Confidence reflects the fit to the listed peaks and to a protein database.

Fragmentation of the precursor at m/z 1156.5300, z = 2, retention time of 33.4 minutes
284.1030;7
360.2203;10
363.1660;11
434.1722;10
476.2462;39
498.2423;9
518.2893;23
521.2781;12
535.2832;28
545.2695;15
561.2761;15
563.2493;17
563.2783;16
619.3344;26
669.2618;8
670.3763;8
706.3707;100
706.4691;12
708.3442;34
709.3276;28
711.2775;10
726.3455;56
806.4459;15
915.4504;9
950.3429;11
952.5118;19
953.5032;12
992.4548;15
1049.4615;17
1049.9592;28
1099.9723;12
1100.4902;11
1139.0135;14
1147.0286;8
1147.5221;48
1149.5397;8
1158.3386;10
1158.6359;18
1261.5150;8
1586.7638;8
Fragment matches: y4+ 360.2203, int. TNF 363.1660, b4+ 476.2462, y6+ 518.2893, a5+ 535.2832, b5-H2O+ 545.2695, b5+ 563.2783, y7+ 619.3344, y8+ 706.3707, b6-H2O+ 708.3442, b6-NH3+ 709.3276, b6+ 726.3455, y10+ 952.5118, y19++ 992.4548, y20++ 1049.4615, y20++ 13C 1049.9592, y21++ 1099.9723, parent-H2O++ 1147.5221
Peptide: LTNFSYN(deam)STDDTFVSTGTGGVK, probability 0.85; alternatively something else, probability 0.15
PTMs: deamidation on N7 | Elemental formula: C100H150N24O39 | Matched intensity: 69% | Backbone bonds with an ion: 11 of 21 | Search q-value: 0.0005 | Neutral mass: 2311.045 Da

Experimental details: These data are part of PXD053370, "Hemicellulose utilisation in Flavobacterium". Source organism: Flavobacterium sp. F52. Whole-cell proteomics of Flavobacterium strains grown on xyloglucan versus glucose as sole carbon source to identify the machinery for xyloglucan utilisation. Triplicate cultures were compared by label-free quantification, revealing an induced polysaccharide utilisation locus (XyGUL). enzyme=trypsin. Measured on Orbitrap Fusion.